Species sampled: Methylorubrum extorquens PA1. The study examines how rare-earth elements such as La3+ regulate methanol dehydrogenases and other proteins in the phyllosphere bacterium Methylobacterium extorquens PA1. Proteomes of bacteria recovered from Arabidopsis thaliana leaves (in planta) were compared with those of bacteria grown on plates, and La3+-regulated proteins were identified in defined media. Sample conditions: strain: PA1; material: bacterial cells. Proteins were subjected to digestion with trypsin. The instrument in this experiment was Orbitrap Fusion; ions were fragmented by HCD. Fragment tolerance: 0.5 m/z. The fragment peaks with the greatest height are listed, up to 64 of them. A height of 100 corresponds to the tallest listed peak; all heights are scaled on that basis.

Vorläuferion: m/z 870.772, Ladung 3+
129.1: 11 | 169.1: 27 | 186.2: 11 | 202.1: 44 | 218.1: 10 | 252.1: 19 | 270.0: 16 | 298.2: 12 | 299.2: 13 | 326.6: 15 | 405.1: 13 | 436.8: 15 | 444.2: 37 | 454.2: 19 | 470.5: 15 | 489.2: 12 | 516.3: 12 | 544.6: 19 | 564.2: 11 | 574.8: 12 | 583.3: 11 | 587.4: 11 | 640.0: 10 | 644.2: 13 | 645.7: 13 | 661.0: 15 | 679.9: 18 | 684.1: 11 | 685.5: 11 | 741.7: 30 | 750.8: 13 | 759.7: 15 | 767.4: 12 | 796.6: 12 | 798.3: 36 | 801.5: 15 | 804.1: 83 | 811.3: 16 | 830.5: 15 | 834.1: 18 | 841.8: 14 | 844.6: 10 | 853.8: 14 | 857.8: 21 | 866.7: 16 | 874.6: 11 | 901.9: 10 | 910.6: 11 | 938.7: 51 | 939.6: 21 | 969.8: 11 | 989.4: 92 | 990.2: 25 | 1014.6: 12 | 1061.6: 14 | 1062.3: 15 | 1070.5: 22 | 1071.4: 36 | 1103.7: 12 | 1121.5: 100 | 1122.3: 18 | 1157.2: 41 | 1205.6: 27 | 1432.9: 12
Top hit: SNPATYTGAFTPIRDWFAGLPEAK
Match probability: 99%
Mods: none; Monoisotopic mass: 2609.2914 Da; Share of listed intensity explained: 43%; Cleavages seen: 11 of 23; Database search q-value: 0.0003; Taxon: Methylorubrum extorquens; Precursor neutral mass: 2609.294 Da; Residues the ladder does not order: S1-N2, G8-A9, F10-T11, P12-F17, A18-L20, P21-E22, A23-K24
Ion assignments: 129.1 -> y1-H2O; 202.1 -> b2; 218.1 -> y2; 299.2 -> b3; 444.2 -> y4; 454.2 -> b5-NH3; 685.5 -> y7; 750.8 -> y13^2+; 804.1 -> y22^3+; 874.6 -> y15^2+; 938.7 -> y17^2+; 989.4 -> y18^2+; 990.2 -> b18-H2O^2+; 1070.5 -> y19^2+; 1121.5 -> y20^2+; 1205.6 -> y22^2+